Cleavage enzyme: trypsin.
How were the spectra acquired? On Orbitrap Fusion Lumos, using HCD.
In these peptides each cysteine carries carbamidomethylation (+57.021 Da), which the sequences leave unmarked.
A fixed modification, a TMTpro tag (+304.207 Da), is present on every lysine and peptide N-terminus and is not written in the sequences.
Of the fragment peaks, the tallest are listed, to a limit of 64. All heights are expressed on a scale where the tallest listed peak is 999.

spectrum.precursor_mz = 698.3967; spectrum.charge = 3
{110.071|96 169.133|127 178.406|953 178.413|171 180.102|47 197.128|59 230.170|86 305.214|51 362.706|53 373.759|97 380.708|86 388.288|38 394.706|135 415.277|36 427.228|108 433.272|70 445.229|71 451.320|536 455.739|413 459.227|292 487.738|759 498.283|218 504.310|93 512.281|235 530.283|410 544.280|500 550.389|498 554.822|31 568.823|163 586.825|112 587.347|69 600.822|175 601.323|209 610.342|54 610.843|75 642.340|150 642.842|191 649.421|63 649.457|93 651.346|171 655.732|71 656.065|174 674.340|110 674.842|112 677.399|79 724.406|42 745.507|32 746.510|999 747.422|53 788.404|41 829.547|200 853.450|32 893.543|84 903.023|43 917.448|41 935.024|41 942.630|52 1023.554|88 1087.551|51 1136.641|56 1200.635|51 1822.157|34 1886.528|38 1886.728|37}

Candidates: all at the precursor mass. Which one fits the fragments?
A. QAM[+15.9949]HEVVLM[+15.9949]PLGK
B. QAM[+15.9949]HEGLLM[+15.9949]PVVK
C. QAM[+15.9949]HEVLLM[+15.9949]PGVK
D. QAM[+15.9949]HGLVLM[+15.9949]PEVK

B, i.e. QAM[+15.9949]HEGLLM[+15.9949]PVVK. b and y ion matches: 8 for A, 19 for B, 9 for C and 7 for D.

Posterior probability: 99%
Interpreted peaks:
110.07: imm(H)
169.13: PV-28 internal
197.13: PV internal
305.21: tag ion
373.76: y4^2
394.71: b4^2
433.27: b1
451.32: y1
459.23: b5^2
487.74: b6^2
504.31: b2
544.28: b7^2
550.39: y2
587.35: b3-64
600.82: b8^2
601.32: b8^2 M+1
649.46: y3
651.35: b3
674.34: b9^2
674.84: b9^2 M+1
724.41: b4-64
746.51: y4
788.40: b4
829.55: y5-64
853.45: b5-64
893.54: y5
917.45: b5
942.63: y6-64
1023.55: b7-64
1087.55: b7
1136.64: b8-64
1200.64: b8